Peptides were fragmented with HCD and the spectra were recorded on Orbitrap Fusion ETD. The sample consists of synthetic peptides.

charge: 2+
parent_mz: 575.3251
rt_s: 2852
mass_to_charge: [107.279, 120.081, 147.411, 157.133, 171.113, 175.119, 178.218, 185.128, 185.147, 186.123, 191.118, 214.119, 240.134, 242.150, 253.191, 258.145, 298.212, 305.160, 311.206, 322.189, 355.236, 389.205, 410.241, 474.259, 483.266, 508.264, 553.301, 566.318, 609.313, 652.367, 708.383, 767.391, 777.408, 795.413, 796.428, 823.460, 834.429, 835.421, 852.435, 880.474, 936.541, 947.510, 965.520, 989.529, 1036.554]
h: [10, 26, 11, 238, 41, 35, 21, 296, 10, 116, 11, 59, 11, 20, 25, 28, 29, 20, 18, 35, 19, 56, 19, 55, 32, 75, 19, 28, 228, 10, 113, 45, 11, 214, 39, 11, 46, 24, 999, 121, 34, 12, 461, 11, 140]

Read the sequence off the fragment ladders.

Charge 2+ and m/z 575.3251 put the neutral mass of the precursor at 1148.636 Da.

Start at 19.018 (water plus a proton) and follow the y series from the C-terminus:
y1 175.119: +156.101 = R
y2 322.189: +147.070 = F
y3 508.264: +186.075 = W
y4 609.313: +101.049 = T
y5 708.383: +99.070 = V
y6 795.413: +87.030 = S
y7 852.435: +57.022 = G
y8 965.520: +113.085 = L/I
y9 1036.554: +71.034 = A
Last y -> MH+ (whole peptide): 113.09 = L/I

Reading the b ions from the N-terminus, with a proton (1.007) as the start:
b2 185.128: +184.121 = possibly A + L/I
b3 298.212: +113.084 = L/I
b4 355.236: +57.024 = G

Match = LAIGSVTWFR, mass (calc.) = 1148.634 Da. Telling L from I takes more than these masses.

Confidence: near certain, 99%
Fragment assignments: {"175.12": "y1", "322.19": "y2", "508.26": "y3", "609.31": "y4", "708.38": "y5", "795.41": "y6", "852.44": "y7", "965.52": "y8", "483.27": "y8++", "1036.55": "y9", "185.13": "b2", "298.21": "b3", "355.24": "b4", "305.16": "y2-NH3", "777.41": "y6-H2O", "389.21": "y6-H2O++", "834.43": "y7-H2O", "947.51": "y8-H2O", "474.26": "y8-H2O++", "157.13": "a2", "566.32": "prec-H2O++", "171.11": "internal IG", "240.13": "internal IGS-H2O", "242.15": "internal AIG", "258.15": "internal IGS", "120.08": "immonium F", "796.43": "y6 13C", "835.42": "y7-H2O 13C"}